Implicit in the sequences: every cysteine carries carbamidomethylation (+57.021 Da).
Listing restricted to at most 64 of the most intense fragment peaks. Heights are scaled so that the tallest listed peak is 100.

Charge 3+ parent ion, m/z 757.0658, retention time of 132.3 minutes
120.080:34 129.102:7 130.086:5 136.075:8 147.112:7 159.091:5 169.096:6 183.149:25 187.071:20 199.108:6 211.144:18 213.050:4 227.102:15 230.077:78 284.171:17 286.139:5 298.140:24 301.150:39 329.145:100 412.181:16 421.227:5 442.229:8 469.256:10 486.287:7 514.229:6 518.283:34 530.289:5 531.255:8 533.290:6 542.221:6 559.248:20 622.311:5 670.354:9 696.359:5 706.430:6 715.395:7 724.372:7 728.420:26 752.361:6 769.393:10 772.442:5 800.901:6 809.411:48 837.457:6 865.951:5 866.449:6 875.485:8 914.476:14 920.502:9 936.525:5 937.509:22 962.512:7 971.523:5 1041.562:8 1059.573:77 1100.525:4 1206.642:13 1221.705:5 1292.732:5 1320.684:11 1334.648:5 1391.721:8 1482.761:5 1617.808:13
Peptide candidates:
1) (+43.01)-GEVLPLPEANFPSFPLPHHK (likely, 80%)
2) another sequence or form (long shot, 20%)
Peak labels: 147.112 is y1, 284.171 is y2, 421.227 is y3, 518.283 is y4, 728.420 is y6, 875.485 is y7, 962.512 is y8, 1059.573 is y9, 530.289 is y9++, 1206.642 is y10, 1320.684 is y11, 1391.721 is y12, 696.359 is y12++, 1617.808 is y14, 809.411 is y14++, 865.951 is y15++, 914.476 is y16++, 230.077 is b2, 329.145 is b3, 442.229 is b4, 129.102 is y1-H2O, 130.086 is y1-NH3, 1041.562 is y9-H2O, 800.901 is y14-NH3++, 301.150 is a3, 183.149 is int(LP-CO), 199.108 is int(PE-CO), 211.144 is int(LP), 227.102 is int(PE), 298.140 is int(PEA), 412.181 is int(PEAN), 559.248 is int(PEANF), 120.080 is immonium F, 866.449 is y15++ isotope

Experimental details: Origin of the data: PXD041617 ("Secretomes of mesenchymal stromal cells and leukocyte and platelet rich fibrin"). The sample under study is from Homo sapiens. The sample: material: L-PRF conditioned medium; extract: conditioned medium, 3 kDa ultrafiltration. The enzyme used for digestion was trypsin. The instrument was LTQ Orbitrap Elite, and the fragmentation method was HCD.